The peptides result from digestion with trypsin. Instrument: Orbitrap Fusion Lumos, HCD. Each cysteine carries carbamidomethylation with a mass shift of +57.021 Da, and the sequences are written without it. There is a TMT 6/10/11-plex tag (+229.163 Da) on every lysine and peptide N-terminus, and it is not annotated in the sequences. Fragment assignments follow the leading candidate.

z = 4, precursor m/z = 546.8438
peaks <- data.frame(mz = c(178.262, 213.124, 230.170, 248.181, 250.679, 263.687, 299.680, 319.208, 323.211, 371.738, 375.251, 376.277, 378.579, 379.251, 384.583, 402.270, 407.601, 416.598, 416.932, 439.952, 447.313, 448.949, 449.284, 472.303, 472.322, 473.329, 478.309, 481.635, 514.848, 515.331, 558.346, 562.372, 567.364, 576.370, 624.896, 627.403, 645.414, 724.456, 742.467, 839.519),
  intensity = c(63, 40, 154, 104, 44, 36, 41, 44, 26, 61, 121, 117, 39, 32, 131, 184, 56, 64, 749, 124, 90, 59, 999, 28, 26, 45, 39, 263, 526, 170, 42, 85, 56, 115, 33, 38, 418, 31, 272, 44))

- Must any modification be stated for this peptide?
  No modification to report.

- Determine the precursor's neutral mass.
  Mass (neutral) 2183.346 Da, computed as (m/z − 1.00728) × 4.

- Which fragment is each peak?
  376.277: y1
447.313: y2
645.414: y4
323.211: y4++
742.467: y5
371.738: y5++
839.519: y6
299.680: b3++
478.309: b4++
319.208: b4+++
576.370: b6++
384.583: b6+++
624.896: b7++
416.932: b7+++
449.284: b8+++
481.635: b9+++
627.403: y4-H2O
724.456: y5-H2O
567.364: b6-H2O++
230.170: intact tag

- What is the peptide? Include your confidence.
  RPDKPVPPPPPTAK, 99%

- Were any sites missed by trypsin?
  Zero missed sites.

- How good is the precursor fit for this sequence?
  The error is +2.8 ppm, given a calculated m/z of 546.8422.